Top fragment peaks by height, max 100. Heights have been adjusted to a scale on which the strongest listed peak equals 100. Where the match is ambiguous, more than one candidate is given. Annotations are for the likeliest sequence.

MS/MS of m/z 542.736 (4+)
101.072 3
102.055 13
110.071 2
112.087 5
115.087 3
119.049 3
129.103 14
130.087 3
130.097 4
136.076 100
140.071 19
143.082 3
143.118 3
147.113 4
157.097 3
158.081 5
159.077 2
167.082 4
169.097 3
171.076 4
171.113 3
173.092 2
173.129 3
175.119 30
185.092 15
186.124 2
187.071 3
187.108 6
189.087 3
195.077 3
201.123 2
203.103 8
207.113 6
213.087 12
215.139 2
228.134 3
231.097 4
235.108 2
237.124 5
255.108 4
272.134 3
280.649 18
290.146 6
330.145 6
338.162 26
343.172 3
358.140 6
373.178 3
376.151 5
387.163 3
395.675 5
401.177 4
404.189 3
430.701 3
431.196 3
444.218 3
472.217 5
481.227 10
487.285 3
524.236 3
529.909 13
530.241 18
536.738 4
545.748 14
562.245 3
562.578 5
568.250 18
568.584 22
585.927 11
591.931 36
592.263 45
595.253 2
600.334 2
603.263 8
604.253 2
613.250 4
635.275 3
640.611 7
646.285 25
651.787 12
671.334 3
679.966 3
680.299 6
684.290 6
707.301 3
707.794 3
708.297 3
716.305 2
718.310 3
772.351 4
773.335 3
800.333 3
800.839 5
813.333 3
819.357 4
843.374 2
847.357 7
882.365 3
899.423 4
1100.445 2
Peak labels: 175.119 = y1 +R, 290.146 = y2 +D, 404.189 = y3 +N, 280.649 = y4(2+) +R, 338.162 = y5(2+) +D, 430.701 = y7(2+) +AN, 481.227 = y8(2+) +T, 545.748 = y9(2+) +E, 603.263 = y10(2+) +D, 651.787 = y11(2+) +P, 716.305 = y12(2+) +E, 529.909 = y13(3+) +R, 568.250 = y14(3+) +D, 591.931 = y15(3+) +A, 646.285 = y16(3+) +Y, 679.966 = y17(3+) +T, 231.097 = b2 +ET, 272.134 = y2-H2O, 387.163 = y3-NH3, 843.374 = y7-NH3, 472.217 = y8-H2O(2+), 536.738 = y9-H2O(2+), 707.301 = y12-H2O(2+), 707.794 = y12-NH3(2+), 213.087 = b2-H2O, 376.151 = b3-H2O, 718.310 = b6-H2O, 847.357 = b7-H2O, 102.055 = a1, 203.103 = a2, 159.077 = internal-AD-CO, 173.092 = internal-TA, 187.071 = internal-AD, 207.113 = internal-YA-CO, 235.108 = internal-YA, 343.172 = internal-ADR, 401.177 = internal-DRE, 112.087 = immonium R-NH3, 136.076 = immonium Y, 530.241 = y13(3+) iso1, 568.584 = y14(3+) iso1, 592.263 = y15(3+) iso1, 680.299 = y17(3+) iso1, 708.297 = y12-NH3(2+) iso1
Putative IDs:
* ETYADREPDETANDRNDR via the M+1 peak, 90%
Mods: none
Molecular formula: C85H131N29O38
Calculated monoisotopic mass: 2165.9210 Da
Bonds covered: 16 of 17
Residues the ladder does not order: A12-N13

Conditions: Taxon: Drosophila melanogaster. The enzyme used for digestion was trypsin. The instrument in this experiment was Q Exactive; ions were fragmented by HCD.